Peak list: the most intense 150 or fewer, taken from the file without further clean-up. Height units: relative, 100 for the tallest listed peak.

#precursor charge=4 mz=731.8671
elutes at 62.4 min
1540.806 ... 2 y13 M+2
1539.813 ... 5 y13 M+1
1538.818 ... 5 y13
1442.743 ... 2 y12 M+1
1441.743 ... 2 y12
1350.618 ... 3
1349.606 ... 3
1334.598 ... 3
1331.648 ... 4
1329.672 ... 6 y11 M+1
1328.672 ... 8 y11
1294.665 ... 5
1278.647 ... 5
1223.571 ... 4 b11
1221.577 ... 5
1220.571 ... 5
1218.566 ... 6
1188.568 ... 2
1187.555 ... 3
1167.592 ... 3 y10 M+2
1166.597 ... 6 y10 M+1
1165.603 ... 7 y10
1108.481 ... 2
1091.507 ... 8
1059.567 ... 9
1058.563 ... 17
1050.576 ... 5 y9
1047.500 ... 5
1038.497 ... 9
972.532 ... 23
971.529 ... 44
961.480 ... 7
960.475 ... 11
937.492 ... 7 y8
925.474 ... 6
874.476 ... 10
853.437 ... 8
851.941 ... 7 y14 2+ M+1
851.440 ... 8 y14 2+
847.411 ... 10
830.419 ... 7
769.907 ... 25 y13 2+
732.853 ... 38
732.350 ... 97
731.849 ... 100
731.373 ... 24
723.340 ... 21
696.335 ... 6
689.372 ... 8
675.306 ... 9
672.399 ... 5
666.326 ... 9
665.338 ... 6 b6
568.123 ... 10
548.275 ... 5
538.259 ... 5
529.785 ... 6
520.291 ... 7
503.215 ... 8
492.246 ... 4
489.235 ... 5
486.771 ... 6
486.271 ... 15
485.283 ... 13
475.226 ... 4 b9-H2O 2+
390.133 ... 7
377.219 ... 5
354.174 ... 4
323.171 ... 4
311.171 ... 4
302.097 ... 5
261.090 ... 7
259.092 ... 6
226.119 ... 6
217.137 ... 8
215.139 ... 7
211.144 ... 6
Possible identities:
#1 AQQIHSQSSQQYPLYDLDLGKFTEK, highly likely, 90%
Mods: none | Error: +1.4 ppm | Matched intensity: 14% | Bond coverage: 8 of 24 | Source protein: Desmoplakin (Dsp, E9Q557) | Measured neutral mass: 2923.439 Da | Stretches of unproven order: A1-S6, Q7-Q11, D18-K25

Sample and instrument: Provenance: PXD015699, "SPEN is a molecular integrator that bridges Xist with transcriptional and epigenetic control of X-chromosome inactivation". This one is from Mus musculus. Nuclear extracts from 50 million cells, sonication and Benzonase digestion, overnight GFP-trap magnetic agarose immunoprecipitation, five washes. Experimental condition: material: nuclear extract; extract: GFP-trap immunoprecipitate. Digestion protease: trypsin. The instrument was Q Exactive HF-X, and the fragmentation method was HCD.